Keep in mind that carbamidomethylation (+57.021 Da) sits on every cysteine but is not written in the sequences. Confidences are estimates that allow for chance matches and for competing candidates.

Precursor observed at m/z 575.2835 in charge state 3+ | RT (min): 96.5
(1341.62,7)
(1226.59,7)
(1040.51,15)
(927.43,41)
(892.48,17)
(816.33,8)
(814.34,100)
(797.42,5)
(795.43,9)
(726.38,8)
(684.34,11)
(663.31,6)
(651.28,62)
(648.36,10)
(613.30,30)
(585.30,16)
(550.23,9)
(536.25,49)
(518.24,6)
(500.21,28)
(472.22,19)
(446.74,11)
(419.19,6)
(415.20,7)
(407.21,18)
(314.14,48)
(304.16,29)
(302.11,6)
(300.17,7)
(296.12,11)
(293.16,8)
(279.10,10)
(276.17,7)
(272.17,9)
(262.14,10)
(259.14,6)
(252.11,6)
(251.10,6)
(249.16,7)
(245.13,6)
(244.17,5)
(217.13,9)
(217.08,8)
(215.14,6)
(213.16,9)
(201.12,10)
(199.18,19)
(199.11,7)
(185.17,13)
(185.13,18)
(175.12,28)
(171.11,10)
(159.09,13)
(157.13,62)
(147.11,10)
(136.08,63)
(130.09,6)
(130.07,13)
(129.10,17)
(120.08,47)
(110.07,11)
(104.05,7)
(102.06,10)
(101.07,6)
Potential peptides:
* ALPTDWLIYDEMTR	very strong
Modifications: none
Formula: C78H118N18O24S
Calculated monoisotopic mass: 1722.8287 Da
Protein: 3'-5' RNA helicase YTHDC2 (YTHDC2, Q9H6S0)
Position in protein: 1029-1042
Neutral mass: 1722.829 Da
Assigned peaks:
(1341.62,7) = y10
(1226.59,7) = y9
(1040.51,15) = y8
(927.43,41) = y7
(892.48,17) = ?
(816.33,8) = ?
(814.34,100) = y6
(797.42,5) = b7
(795.43,9) = ?
(726.38,8) = int. PTDWLI
(684.34,11) = b6
(663.31,6) = ?
(651.28,62) = y5
(648.36,10) = ?
(613.30,30) = int. PTDWL
(585.30,16) = ?
(550.23,9) = ?
(536.25,49) = y4
(518.24,6) = y4-H2O
(500.21,28) = int. PTDW
(472.22,19) = ?
(446.74,11) = ?
(419.19,6) = ?
(415.20,7) = int. DWL
(407.21,18) = y3
(314.14,48) = int. PTD
(304.16,29) = ?
(302.11,6) = int. DW
(300.17,7) = int. WL
(296.12,11) = int. PTD-H2O
(293.16,8) = ?
(279.10,10) = int. YD
(276.17,7) = y2
(272.17,9) = ?
(262.14,10) = ?
(259.14,6) = y2-NH3
(252.11,6) = ?
(251.10,6) = int. YD-CO
(249.16,7) = ?
(245.13,6) = ?
(244.17,5) = ?
(217.13,9) = ?
(217.08,8) = int. TD
(215.14,6) = ?
(213.16,9) = ?
(201.12,10) = ?
(199.18,19) = ?
(199.11,7) = int. PT
(185.17,13) = ?
(185.13,18) = b2
(175.12,28) = y1
(171.11,10) = int. PT-CO
(159.09,13) = imm(W)
(157.13,62) = a2
(147.11,10) = ?
(136.08,63) = imm(Y)
(130.09,6) = ?
(130.07,13) = ?
(129.10,17) = ?
(120.08,47) = ?
(110.07,11) = ?
(104.05,7) = imm(M)
(102.06,10) = imm(E)
(101.07,6) = ?

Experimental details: In terms of species, the sample is from Homo sapiens. The digesting enzyme was trypsin. Fragmentation used: HCD.